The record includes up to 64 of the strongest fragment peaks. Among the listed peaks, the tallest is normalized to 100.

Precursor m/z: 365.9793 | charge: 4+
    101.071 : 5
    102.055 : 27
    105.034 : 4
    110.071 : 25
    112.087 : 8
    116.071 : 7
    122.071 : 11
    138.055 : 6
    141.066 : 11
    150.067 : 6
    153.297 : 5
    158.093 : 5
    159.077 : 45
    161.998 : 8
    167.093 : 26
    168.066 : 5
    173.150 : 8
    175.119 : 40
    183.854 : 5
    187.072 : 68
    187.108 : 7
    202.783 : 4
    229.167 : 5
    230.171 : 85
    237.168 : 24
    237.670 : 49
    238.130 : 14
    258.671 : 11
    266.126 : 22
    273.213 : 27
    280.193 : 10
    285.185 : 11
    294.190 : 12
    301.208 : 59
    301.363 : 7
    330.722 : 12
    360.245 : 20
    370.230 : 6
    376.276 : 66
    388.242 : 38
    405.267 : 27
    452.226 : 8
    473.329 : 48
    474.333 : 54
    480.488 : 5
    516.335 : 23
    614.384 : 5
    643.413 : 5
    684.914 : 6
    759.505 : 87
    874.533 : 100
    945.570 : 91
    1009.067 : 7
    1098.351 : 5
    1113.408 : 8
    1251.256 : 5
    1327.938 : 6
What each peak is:
101.071,immonium Q
112.087,immonium R-17
141.066,b2-18
158.093,y1-17
159.077,b2
175.119,y1
230.171,intact tag
258.671,b3^2+
285.185,b4-18^2+
294.190,b4^2+
330.722,y3^2+
516.335,b3
643.413,y3-17
759.505,y4
874.533,y5
945.570,y6
Proposed sequence: ASK[TMT6plex]ADVQK[TMT6plex]R (99%)
Chemical formula: C57[13C]8H115N17[15N]2O18
Error: +0.3 ppm
Share of listed intensity explained: 42%
Backbone bonds with an ion: 6 of 8
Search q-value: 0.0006
Source protein: Alanine--tRNA ligase, cytoplasmic (AARS1, P49588)
Protein's organism: Homo sapiens
Measured neutral mass: 1459.888 Da
Residues whose order the peaks leave open: A1-S2, Q7-K8

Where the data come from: Biological source: Homo sapiens. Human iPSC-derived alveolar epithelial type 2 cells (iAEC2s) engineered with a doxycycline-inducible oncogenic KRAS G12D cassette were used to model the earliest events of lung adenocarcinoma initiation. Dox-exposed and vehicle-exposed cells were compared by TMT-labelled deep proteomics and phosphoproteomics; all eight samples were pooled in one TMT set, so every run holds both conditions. Experimental condition: strain: iPSC line with NKX2-1 GFP and SFTPC tdTomato reporters; material: iPSC-derived alveolar epithelial type 2 cells; genotype: doxycycline-inducible KRAS G12D in AAVS1; extract: whole proteome; tmt mix: doxycycline vs vehicle. Protease: trypsin. Spectrometer: Q Exactive HF-X. Charge deconvolution was applied to those fragments whose charge was readable.